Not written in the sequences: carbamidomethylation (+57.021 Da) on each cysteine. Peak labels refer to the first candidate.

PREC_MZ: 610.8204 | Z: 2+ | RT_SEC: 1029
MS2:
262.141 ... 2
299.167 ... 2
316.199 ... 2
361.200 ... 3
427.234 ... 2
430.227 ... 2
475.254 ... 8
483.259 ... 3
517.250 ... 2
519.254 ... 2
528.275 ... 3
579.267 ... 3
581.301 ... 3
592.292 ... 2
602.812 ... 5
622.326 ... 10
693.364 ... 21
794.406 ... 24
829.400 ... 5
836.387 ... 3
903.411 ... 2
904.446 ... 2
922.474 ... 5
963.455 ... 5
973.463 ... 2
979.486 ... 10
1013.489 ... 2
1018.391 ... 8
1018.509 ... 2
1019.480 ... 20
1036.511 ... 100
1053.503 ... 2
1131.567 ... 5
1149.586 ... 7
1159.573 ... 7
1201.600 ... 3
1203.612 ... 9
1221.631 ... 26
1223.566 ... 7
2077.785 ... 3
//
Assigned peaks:
262.141,y2 +DK
475.254,y4 +NV
622.326,y5 +F
693.364,y6 +A
794.406,y7 +T
922.474,y8 +Q
979.486,y9 +G
1036.511,y10 +G
1149.586,y11 +I
299.167,b4
427.234,b5 +Q
528.275,b6 +T
904.446,y8-18
1018.509,y10-18
1019.480,y10-17
1131.567,y11-18
581.301,b7-18
Likeliest peptide: AIGGQTAFNVDK (0.99)
PTMs: none
Formula: C53H85N15O18
Calculated monoisotopic mass: 1219.6197 Da
Explained intensity: 68%
Backbone bonds with an ion: 9 of 11
Observed mass: 1219.626 Da

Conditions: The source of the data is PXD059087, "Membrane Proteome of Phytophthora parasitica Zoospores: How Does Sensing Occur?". The sample is from Phytophthora nicotianae. Sample details: material: zoospore flagella membrane fraction; time: zoospore stage; medium: V8 liquid medium, then 2% water agar for 7 days, zoospores released in water; extract: membrane-enriched (Mem-PER), SDS-PAGE gel band in-gel tryptic digest. Proteolysis was carried out with trypsin. Instrument: timsTOF Pro.